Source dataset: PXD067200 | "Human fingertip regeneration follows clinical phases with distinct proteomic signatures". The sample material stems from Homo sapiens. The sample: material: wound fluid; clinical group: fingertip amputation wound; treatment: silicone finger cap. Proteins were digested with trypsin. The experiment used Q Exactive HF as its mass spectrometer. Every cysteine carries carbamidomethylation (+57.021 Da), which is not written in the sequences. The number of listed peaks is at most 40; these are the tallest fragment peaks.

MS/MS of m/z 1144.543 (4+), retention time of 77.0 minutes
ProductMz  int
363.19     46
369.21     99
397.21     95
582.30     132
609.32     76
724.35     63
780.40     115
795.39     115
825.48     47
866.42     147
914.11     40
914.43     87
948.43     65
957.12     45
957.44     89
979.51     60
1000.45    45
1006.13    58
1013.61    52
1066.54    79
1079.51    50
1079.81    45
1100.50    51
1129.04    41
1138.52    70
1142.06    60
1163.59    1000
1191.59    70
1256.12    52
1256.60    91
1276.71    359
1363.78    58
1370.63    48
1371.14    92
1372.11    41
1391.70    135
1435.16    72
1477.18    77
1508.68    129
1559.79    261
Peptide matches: none found
Neutral mass: 4574.143 Da